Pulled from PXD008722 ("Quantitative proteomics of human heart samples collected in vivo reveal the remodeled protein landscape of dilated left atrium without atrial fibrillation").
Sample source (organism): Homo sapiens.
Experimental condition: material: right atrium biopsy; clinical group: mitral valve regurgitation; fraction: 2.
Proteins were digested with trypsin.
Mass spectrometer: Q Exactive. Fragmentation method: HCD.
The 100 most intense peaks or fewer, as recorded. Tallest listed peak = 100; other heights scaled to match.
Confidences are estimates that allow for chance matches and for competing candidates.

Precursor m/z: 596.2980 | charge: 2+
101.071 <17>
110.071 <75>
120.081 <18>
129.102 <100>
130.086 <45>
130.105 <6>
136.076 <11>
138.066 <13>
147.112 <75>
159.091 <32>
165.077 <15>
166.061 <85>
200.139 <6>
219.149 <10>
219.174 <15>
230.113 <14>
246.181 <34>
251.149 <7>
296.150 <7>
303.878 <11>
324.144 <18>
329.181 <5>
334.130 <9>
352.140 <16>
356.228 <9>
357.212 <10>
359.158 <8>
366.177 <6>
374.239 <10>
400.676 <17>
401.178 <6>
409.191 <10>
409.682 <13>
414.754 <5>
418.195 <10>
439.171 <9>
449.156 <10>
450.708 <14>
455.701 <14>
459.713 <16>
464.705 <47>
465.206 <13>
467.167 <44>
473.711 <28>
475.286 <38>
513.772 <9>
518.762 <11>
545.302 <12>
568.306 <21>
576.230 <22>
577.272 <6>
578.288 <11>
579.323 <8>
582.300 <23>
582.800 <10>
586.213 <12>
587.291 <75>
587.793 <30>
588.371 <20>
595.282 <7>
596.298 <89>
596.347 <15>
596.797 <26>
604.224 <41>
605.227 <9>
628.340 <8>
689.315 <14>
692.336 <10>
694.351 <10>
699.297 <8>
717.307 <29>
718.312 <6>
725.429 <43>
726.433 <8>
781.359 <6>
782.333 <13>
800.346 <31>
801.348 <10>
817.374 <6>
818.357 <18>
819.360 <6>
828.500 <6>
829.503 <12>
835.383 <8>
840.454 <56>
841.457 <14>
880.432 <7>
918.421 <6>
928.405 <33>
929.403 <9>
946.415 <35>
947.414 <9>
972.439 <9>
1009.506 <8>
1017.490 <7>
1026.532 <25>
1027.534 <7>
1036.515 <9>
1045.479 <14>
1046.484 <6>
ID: (fo)-HWDHLTQVK - 0.90
Elemental formula: C54H78N16O15
Theoretical neutral mass: 1190.5833 Da
Matched intensity: 80%
Protein match: Enoyl-CoA hydratase, mitochondrial (ECHS1, P30084)
Residues: 119-127
Observed mass: 1190.581 Da
Matched peaks: {"147.112": "y1+", "246.181": "y2+", "374.239": "y3+", "475.286": "y4+", "588.371": "y5+", "725.429": "y6+", "840.454": "y7+", "1026.532": "y8+", "513.772": "y8++", "166.061": "b1+", "352.140": "b2+", "467.167": "b3+", "604.224": "b4+", "717.307": "b5+", "359.158": "b5++", "818.357": "b6+", "409.682": "b6++", "946.415": "b7+", "473.711": "b7++", "1045.479": "b8+", "129.102": "y1-H2O+", "130.086": "y1-NH3+", "356.228": "y3-H2O+", "357.212": "y3-NH3+", "1009.506": "y8-NH3+", "334.130": "b2-H2O+", "449.156": "b3-H2O+", "586.213": "b4-H2O+", "699.297": "b5-H2O+", "800.346": "b6-H2O+", "400.676": "b6-H2O++", "928.405": "b7-H2O+", "464.705": "b7-H2O++", "138.066": "a1+", "324.144": "a2+", "439.171": "a3+", "576.230": "a4+", "689.315": "a5+", "918.421": "a7+", "1017.490": "a8+", "587.291": "p-H2O++", "596.298": "p++", "230.113": "TQ internal", "251.149": "HL internal", "329.181": "TQV internal", "366.177": "DHL internal", "101.071": "imm(Q)", "110.071": "imm(H)", "159.091": "imm(W)", "130.105": "y1-H2O+ 13C", "401.178": "b6-H2O++ 13C", "465.206": "b7-H2O++ 13C", "587.793": "p-H2O++ 13C", "596.797": "p++ 13C", "605.227": "b4+ 13C", "718.312": "b5+ 13C", "726.433": "y6+ 13C", "801.348": "b6-H2O+ 13C", "819.360": "b6+ 13C", "841.457": "y7+ 13C", "929.403": "b7-H2O+ 13C", "947.414": "b7+ 13C", "1027.534": "y8+ 13C", "1046.484": "b8+ 13C"}